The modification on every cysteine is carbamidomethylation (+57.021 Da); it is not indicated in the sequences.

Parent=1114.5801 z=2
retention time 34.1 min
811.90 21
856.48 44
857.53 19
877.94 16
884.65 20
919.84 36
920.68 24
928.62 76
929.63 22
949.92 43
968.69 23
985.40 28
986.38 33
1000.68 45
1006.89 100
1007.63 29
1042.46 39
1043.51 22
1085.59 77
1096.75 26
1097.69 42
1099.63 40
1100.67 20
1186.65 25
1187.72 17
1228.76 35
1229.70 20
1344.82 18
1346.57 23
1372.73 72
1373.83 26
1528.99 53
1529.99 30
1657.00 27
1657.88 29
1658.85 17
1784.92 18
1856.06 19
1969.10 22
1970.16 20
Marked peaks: {"y8": 856.48, "b18²⁺": 928.62, "y18²⁺": 949.92, "y9-NH3": 968.69, "y9 or b19²⁺": 985.40, "b9": 1000.68, "y19²⁺": 1006.89, "y10": 1042.46, "y10 isotope": 1043.51, "b10": 1099.63, "b10 isotope": 1100.67, "b11": 1186.65, "b11 isotope": 1187.72, "y12": 1228.76, "y12 isotope": 1229.70, "b13": 1372.73, "b13 isotope": 1373.83, "b15": 1528.99, "b15 isotope": 1529.99, "b16": 1657.00, "b16 isotope": 1657.88, "b17": 1784.92, "b18": 1856.06, "b19": 1969.10, "b19 isotope": 1970.16}
Candidates, best first: {"SENPSITRDVSGEGVQQALLK": "99%"}
Formula: C93H158N28O35
Theoretical neutral mass: 2227.1444 Da
Bond coverage: 11 of 20
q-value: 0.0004
Protein match: ATP-dependent Clp protease ATP-binding subunit ClpX (clpX, P50866)
Protein's organism: Bacillus subtilis
Precursor neutral mass: 2227.146 Da
Residues whose order the peaks leave open: S1-E2, P4-D9, G12-E13, G14-V15, L20-K21

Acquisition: The sample originates from Bacillus subtilis subsp. subtilis str. 168. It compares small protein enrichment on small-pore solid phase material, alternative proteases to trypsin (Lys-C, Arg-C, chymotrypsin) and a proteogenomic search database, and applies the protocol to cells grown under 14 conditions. Sample details: strain: 168 trp+; material: cells (intracellular proteins); extract: Lys-C digest; method: LTQ Orbitrap Elite, CID. Proteolysis was carried out with trypsin. Fragmentation was done with CID. The fragment scans are low resolution (about ±0.5 m/z).